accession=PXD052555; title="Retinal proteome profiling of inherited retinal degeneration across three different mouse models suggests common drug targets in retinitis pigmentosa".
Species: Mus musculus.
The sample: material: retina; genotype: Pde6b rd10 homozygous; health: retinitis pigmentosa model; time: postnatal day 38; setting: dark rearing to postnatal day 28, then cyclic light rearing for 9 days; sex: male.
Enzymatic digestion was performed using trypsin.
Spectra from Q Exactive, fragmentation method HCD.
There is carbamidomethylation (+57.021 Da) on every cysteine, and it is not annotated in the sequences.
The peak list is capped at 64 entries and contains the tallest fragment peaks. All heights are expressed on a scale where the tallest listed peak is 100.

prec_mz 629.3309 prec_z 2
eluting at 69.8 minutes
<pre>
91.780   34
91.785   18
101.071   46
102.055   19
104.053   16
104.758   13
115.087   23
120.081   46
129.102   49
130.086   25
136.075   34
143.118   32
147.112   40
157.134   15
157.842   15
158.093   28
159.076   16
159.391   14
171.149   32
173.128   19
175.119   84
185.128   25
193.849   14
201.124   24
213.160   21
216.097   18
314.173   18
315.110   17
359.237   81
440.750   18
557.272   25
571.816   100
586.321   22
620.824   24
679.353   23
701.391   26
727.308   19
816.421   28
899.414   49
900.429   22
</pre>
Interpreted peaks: y1-NH3 at 158.09, y1 at 175.12, y3 at 359.24, b5 at 557.27, y10(2+) at 571.82, prec-NH3(2+) at 620.82, y6 at 701.39, y7 at 816.42, b8 at 899.41
Putative peptide: DGRLDLNDLAR
Est. probability: 99%
Also possible: nothing close
Modifications: none
Calculated monoisotopic mass: 1256.6473 Da
Explained intensity: 37%
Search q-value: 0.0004